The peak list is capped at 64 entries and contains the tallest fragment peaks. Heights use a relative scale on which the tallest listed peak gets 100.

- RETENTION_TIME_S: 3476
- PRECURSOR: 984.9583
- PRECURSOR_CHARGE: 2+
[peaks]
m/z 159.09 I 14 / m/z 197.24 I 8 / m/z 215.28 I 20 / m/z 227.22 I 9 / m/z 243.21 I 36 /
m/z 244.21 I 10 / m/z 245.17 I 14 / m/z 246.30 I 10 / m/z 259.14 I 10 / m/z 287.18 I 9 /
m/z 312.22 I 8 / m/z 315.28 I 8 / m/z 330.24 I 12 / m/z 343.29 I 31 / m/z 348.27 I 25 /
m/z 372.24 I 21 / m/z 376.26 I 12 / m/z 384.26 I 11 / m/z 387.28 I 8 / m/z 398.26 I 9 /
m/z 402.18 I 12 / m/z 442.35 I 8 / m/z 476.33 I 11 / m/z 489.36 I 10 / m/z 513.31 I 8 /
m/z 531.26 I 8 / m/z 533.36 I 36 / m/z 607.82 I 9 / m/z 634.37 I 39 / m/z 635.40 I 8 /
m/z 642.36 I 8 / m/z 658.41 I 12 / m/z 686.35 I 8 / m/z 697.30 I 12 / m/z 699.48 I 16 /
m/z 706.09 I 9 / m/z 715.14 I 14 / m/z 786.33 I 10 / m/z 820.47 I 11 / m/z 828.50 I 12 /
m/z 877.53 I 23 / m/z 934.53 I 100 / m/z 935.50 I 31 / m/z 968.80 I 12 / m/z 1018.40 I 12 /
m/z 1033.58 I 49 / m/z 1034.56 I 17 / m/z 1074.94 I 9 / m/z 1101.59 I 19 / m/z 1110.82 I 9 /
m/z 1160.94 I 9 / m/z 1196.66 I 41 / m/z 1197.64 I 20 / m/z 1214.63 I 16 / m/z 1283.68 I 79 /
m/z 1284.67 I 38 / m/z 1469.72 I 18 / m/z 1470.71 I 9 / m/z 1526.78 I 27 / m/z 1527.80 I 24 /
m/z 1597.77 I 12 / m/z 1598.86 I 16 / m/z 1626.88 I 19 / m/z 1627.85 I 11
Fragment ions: y4+ = 348.27, y5+ = 476.33, y6+ = 533.36, y7+ = 634.37, y8+ = 820.47, y9+ = 877.53, y10+ = 934.53, y11+ = 1033.58, y12+ = 1196.66, y13+ = 1283.68, y13++ = 642.36, y14+ = 1469.72, y15+ = 1526.78, y16+ = 1597.77, b2+ = 243.21, b3+ = 372.24, b6+ = 686.35, y4-H2O+ = 330.24, a2+ = 215.28, a6+ = 658.41, imm W = 159.09, y7+ iso1 = 635.40, y10+ iso1 = 935.50, y11+ iso1 = 1034.56, y12+ iso1 = 1197.64, y13+ iso1 = 1284.67, y14+ iso1 = 1470.71, y15+ iso1 = 1527.80
Leading candidate: IEEAGWSYVGGWTGQGGSK (confident)
Calculated monoisotopic mass: 1967.9014 Da
Error: +0.4 ppm
Organism: Homo sapiens
Measured neutral mass: 1967.902 Da
Cleavage: one end was not made by the enzyme

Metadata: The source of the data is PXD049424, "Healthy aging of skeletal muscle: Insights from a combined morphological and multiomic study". The sample was taken from Homo sapiens. Sample details: material: skeletal muscle biopsy; clinical group: healthy (no neuromuscular disorder); extract: whole tissue protein lysate, tryptic digest. The digestion used trypsin. Instrument = Orbitrap Fusion Lumos; fragmentation = HCD. The fragment scans are low resolution (about ±0.5 m/z).